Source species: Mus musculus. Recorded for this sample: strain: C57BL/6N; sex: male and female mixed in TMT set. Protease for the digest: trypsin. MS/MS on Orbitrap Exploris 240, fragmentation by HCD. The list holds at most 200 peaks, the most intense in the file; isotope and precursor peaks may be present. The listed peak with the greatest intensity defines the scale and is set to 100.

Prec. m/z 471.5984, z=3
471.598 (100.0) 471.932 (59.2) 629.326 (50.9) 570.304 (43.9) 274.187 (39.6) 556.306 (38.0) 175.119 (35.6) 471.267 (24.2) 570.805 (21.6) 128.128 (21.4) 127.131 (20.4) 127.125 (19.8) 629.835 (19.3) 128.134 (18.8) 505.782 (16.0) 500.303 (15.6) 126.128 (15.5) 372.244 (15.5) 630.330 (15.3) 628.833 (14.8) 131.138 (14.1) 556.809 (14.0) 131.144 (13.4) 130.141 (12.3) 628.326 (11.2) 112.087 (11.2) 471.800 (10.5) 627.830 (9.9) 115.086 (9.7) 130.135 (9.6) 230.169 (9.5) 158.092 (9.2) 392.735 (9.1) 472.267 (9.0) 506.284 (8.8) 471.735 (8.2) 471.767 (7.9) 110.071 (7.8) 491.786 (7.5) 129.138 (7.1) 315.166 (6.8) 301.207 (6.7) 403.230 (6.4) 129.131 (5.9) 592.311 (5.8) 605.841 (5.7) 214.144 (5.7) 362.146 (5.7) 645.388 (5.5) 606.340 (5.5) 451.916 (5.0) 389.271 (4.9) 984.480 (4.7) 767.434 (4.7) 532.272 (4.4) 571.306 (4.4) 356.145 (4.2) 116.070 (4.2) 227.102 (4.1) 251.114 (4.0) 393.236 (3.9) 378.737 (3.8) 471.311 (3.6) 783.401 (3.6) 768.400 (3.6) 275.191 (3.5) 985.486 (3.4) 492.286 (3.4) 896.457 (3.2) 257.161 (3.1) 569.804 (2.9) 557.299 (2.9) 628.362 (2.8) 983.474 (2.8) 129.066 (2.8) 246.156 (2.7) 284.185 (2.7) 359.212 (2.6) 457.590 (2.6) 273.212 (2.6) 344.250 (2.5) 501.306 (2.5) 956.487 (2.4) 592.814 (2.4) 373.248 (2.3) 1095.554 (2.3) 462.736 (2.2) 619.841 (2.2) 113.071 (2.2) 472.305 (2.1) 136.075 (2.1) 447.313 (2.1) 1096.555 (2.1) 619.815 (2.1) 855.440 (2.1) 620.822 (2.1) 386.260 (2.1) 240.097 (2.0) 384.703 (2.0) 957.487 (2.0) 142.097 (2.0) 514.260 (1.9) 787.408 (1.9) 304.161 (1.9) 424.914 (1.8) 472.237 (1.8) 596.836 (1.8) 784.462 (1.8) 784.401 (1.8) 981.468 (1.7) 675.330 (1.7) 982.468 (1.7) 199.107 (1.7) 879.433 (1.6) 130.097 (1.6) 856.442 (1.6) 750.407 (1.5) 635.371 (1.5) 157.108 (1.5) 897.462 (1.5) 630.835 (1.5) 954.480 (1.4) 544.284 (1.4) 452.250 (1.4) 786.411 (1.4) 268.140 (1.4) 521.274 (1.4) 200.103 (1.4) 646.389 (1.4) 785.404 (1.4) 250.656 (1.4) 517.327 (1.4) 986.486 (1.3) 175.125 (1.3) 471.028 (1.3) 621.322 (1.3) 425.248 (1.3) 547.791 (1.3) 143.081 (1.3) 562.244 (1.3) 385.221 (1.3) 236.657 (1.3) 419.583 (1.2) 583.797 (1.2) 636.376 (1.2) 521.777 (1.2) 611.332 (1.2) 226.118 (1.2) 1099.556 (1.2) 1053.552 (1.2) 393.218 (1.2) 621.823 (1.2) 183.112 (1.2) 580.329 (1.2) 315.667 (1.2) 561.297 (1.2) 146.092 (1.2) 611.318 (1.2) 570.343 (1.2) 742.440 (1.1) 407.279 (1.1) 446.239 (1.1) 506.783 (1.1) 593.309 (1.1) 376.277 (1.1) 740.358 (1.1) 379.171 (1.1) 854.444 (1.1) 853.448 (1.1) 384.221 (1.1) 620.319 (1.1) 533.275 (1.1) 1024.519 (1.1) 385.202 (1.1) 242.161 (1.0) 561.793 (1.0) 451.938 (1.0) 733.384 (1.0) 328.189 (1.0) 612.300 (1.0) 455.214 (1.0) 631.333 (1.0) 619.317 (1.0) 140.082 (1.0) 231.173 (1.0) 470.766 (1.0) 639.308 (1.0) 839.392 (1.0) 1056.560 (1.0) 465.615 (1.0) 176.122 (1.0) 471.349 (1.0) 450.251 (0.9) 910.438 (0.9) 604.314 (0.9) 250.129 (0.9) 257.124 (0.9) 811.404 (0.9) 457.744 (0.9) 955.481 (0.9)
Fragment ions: 471.598 (precursor+++) | 629.326 (y5+) | 570.304 (b8++) | 274.187 (y2+) | 175.119 (y1+) | 570.805 (b8++ isotope) | 128.128 (reporter ion) | 127.131 (reporter ion) | 127.125 (reporter ion) | 128.134 (reporter ion) | 505.782 (b7++) | 500.303 (b3+) | 126.128 (reporter ion) | 372.244 (b2+) | 630.330 (y5+ isotope) | 131.138 (reporter ion) | 131.144 (reporter ion) | 130.141 (reporter ion) | 112.087 (R-NH3 immonium) | 130.135 (reporter ion) | 230.169 (cleaved tag) | 158.092 (y1-NH3+) | 392.735 (b5++) | 506.284 (b7++ isotope) | 129.138 (reporter ion) | 315.166 (y5++) | 301.207 (b1+) | 403.230 (y3+) | 129.131 (reporter ion) | 767.434 (b5-NH3+) | 532.272 (y4+) | 571.306 (b8++ 2nd isotope) | 356.145 (int(PEE)) | 227.102 (int(PE)) | 393.236 (b5++ isotope) | 768.400 (y6-NH3+) | 275.191 (y2+ isotope) | 896.457 (y7-NH3+) | 257.161 (y2-NH3+) | 628.362 (b4+) | 273.212 (a1+) | 344.250 (a2+) | 501.306 (b3+ isotope) | 373.248 (b2+ isotope) | 1095.554 (y9-NH3+) | 619.841 (b9++) | 1096.555 (y9-NH3+ isotope) | 384.703 (y6-NH3++) | 514.260 (y4-H2O+) | 784.462 (b5+) | 199.107 (int(PE-CO)) | 157.108 (y1-H2O+) | 897.462 (y7-NH3+ isotope) | 521.274 (y8++) | 200.103 (int(AQ)) | 547.791 (y9-H2O++) | 385.221 (y3-H2O+) | 521.777 (y8++ isotope) | 611.332 (b4-NH3+) | 393.218 (y6++) | 315.667 (y5++ isotope) | 561.297 (b8-H2O++) | 611.318 (y5-H2O+) | 506.783 (b7++ 2nd isotope) | 384.221 (b5-NH3++) | 533.275 (y4+ isotope) | 1024.519 (y8-NH3+) | 385.202 (y6-NH3++ isotope) | 612.300 (y5-NH3+) | 455.214 (int(PEEV)) | 631.333 (y5+ 2nd isotope) | 231.173 (cleaved tag isotope) | 176.122 (y1+ isotope) | 257.124 (int(QQ))
Candidate peptides:
- (tmt)-AAQQRPEEVR: near certain
Formula: C56[13C]4H102N19[15N]O19; Explained intensity: 59%; Neutral mass: 1411.773 Da